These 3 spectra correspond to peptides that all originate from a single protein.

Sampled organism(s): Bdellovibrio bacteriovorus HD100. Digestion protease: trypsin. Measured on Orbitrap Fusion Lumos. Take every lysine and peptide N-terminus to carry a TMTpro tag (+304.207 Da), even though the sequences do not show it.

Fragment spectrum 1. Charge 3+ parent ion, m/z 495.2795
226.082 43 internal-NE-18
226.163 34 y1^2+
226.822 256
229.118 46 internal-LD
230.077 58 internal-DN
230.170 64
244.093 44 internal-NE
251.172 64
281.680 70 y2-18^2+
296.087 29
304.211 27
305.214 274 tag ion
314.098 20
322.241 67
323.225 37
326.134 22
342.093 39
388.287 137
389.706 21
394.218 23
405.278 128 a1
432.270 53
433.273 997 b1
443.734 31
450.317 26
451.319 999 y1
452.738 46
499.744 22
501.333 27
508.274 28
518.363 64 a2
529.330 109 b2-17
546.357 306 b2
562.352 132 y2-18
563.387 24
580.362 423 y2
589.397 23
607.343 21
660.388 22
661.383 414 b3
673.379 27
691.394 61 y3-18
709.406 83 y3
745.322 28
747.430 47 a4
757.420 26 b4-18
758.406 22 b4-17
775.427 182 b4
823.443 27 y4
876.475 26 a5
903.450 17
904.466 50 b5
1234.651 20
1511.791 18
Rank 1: QLDNEEK
Est. probability: 0.99
Alternatives: none close

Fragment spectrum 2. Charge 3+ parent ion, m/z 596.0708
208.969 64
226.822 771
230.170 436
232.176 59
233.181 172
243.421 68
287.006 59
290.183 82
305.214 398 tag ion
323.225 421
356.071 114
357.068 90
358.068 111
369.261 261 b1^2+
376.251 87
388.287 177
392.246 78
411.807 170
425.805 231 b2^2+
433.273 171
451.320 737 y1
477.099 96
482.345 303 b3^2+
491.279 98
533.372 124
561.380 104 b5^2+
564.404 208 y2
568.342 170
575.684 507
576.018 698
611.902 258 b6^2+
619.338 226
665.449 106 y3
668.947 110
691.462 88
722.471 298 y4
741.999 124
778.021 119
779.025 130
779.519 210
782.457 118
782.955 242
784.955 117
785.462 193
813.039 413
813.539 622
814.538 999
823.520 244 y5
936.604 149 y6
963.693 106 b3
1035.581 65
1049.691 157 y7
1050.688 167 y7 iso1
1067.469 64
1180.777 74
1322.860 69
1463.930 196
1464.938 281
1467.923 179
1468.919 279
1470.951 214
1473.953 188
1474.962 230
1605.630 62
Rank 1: KILTGTIK
Est. probability: 0.99
Alternatives: none close

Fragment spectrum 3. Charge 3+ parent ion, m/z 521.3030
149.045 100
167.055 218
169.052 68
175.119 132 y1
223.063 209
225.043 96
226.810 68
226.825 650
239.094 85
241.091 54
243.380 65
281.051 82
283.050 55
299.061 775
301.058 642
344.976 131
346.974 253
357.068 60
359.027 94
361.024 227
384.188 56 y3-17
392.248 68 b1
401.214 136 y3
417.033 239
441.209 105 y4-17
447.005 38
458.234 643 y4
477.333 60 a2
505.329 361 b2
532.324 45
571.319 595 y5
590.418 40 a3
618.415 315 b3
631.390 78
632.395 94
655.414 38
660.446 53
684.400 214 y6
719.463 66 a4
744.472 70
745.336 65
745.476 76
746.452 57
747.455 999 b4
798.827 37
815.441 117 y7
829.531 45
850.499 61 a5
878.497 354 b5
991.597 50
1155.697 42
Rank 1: SLLEMILGPER
Est. probability: 0.99
Alternatives: none close

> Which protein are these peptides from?
Ribonuclease R (vacB, Q6MQN7).

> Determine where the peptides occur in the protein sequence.
KILTGTIK (5-12), QLDNEEK (757-763), SLLEMILGPER (769-779).

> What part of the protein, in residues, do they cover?
3% of the protein: 26 of 858 residues.